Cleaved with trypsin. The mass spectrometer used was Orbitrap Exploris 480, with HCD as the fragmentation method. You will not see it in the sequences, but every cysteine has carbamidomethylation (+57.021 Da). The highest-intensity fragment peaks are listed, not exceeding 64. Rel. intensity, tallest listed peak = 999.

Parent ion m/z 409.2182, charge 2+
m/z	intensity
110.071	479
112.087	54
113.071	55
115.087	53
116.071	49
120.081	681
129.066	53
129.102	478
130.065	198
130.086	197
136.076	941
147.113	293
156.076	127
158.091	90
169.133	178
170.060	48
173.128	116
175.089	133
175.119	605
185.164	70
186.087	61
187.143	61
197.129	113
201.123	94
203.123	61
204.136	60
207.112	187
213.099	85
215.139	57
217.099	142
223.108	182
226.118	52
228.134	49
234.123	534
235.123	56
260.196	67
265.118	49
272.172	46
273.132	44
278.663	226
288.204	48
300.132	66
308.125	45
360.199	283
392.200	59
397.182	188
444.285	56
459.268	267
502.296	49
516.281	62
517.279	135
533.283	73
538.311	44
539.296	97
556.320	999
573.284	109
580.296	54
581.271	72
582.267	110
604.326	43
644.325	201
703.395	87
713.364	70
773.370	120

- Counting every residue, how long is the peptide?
  Residues: 7.

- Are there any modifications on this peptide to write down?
  No reportable modification.

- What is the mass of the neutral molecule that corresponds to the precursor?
  A neutral mass of 816.422 Da follows from (m/z − 1.00728) × 2.

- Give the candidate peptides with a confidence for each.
  NFPVGQR
Confidence: 99%

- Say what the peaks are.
    556.320 y5
  120.081 imm F
  175.119 y1
  234.123 a2
  360.199 y3
  459.268 y4
  278.663 y5^2
  539.296 y5-NH3
  158.091 y1-NH3
  703.395 y6
  112.087 imm R-NH3

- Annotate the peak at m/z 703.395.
  m/z 703.395 corresponds to y6, i.e. the last 6 residues (FPVGQR), charge 1+.

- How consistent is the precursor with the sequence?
  -2.9 ppm, based on a calculated m/z of 409.2194.

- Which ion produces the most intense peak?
  The ion y5 gives the peak at m/z 556.320; it corresponds to the last 5 residues (PVGQR), charge 1+.